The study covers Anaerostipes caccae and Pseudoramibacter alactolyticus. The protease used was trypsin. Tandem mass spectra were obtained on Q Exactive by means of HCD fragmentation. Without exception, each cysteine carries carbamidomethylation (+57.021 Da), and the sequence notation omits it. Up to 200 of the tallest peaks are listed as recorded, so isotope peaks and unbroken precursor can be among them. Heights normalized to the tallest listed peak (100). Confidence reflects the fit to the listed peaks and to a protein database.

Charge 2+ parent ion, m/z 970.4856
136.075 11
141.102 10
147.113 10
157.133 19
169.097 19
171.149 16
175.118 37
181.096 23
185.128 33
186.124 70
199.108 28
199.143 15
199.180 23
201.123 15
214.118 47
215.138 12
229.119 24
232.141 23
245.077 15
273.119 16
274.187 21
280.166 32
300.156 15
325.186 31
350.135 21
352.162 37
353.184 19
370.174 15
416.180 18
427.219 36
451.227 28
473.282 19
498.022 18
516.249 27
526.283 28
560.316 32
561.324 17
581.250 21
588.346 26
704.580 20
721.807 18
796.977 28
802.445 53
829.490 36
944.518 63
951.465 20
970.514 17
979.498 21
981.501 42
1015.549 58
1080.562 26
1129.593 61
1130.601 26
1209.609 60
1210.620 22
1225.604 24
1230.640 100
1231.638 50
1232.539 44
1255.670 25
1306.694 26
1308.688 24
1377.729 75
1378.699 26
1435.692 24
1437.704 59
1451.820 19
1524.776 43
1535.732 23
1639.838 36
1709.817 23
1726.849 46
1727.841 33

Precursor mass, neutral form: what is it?
(m/z − 1.00728) × 2 = 1938.957 Da.

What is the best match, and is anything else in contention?
#1 NVSDFFTNADQITNVVR (very likely, 90%)

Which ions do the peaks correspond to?
175.118 (y1 +R); 274.187 (y2 +V); 588.346 (y5 +TNV); 829.490 (y7 +QI); 944.518 (y8 +D); 1015.549 (y9 +A); 1129.593 (y10 +N); 1230.640 (y11 +T); 1377.729 (y12 +F); 1524.776 (y13 +F); 1726.849 (y15 +SD); 214.118 (b2 +NV); 416.180 (b4 +SD); 1709.817 (y15-NH3); 186.124 (a2); 350.135 (int. SDF); 1130.601 (y10 M+1); 1231.638 (y11 M+1); 1727.841 (y15 M+1)

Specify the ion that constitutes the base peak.
Peak m/z 1230.640 -> y11: the last 11 residues (TNADQITNVVR), charge 1+.

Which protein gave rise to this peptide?
Uncharacterized protein (HMP0721_0570, E6MEY7, Pseudoramibacter alactolyticus), residues 81 to 97.

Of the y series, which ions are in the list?
y1, y2, y5, y7, y8, y9, y10, y11, y12, y13 and y15.

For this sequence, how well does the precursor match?
Using the theoretical m/z of 970.4791, one obtains an error of +6.7 ppm.